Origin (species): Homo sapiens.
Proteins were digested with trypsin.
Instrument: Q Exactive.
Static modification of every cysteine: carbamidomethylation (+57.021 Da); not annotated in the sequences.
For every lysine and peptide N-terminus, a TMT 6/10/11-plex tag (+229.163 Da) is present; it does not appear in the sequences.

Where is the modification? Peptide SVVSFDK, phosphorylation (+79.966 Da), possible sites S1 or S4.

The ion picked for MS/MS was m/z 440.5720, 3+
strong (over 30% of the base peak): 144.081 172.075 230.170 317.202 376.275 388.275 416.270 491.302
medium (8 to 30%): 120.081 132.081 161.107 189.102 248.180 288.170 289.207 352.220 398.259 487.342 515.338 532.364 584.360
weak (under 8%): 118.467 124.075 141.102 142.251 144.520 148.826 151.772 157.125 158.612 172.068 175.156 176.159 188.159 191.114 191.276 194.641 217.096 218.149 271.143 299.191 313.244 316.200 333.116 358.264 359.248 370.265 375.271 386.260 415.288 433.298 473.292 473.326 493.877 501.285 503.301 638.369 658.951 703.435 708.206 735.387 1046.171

Ion(s) b1 at 317.202, b2 at 416.270 and b3 at 515.338: match for S4, no match for S1. The site is S4: SVVS(+79.97)FDK.

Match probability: 99%
Fragment ions: {"120.081": "imm F", "230.170": "cleaved tag", "289.207": "a1", "317.202": "b1", "358.264": "y1-H2O", "359.248": "y1-NH3", "376.275": "y1", "388.275": "a2", "398.259": "b2-H2O", "416.270": "b2", "473.292": "y2-H2O", "487.342": "a3", "491.302": "y2", "515.338": "b3", "584.360": "b4-H3PO4", "638.369": "y3"}